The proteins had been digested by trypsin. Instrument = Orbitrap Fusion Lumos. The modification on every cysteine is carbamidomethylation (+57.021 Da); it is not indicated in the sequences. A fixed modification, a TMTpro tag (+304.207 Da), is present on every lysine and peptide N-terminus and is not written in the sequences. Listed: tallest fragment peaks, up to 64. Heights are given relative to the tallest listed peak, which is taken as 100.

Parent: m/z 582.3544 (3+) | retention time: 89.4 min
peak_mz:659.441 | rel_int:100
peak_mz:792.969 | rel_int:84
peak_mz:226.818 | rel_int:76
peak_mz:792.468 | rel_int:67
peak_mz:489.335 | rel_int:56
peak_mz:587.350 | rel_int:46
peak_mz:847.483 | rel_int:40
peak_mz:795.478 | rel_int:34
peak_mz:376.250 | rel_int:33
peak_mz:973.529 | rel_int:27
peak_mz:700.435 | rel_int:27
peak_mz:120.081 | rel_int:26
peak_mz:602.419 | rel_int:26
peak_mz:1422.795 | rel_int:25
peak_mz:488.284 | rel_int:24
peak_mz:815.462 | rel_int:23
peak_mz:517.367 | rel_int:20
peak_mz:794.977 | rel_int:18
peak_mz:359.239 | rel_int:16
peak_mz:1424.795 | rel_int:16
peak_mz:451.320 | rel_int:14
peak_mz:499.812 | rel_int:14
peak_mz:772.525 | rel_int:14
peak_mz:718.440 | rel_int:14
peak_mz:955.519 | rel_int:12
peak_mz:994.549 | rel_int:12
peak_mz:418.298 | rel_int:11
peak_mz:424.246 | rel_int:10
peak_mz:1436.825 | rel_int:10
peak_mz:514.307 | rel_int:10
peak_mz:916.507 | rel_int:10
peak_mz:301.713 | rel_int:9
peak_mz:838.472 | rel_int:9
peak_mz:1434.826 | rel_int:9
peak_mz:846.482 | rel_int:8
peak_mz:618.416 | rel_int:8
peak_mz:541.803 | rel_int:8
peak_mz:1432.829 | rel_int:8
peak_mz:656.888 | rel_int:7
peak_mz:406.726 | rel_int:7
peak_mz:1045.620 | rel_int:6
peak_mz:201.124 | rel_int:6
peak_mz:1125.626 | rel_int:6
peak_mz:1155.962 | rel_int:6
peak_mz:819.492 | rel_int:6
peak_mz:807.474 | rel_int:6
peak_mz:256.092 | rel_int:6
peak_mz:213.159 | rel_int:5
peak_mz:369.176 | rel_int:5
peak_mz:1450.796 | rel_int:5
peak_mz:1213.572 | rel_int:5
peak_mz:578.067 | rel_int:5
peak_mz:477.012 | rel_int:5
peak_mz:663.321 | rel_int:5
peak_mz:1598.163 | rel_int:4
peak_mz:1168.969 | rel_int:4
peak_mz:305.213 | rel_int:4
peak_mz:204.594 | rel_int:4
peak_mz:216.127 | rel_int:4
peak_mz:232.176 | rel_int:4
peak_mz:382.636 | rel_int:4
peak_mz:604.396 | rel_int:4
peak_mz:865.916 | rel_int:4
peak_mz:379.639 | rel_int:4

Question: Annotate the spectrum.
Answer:
mz,ion
659.441,b4
489.335,b2
587.350,y5
376.250,b1
973.529,y9
700.435,y6
602.419,b3
488.284,y4
815.462,y7
359.239,y3
772.525,b5
955.519,y9-H2O
916.507,y8
1045.620,b8
1125.626,y11-H2O
305.213,intact tag

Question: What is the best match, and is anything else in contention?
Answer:
* AILGLGTDIVEIAR (prob. 0.99)

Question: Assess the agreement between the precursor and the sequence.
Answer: Calculated m/z 582.3546 implies an error of -0.3 ppm.

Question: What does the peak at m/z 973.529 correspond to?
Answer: At m/z 973.529 the ion is y9, which denotes the last 9 residues (GTDIVEIAR), charge 1+.

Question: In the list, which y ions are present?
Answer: y3, y4, y5, y6, y7, y8 and y9.

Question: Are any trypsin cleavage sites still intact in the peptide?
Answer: Zero.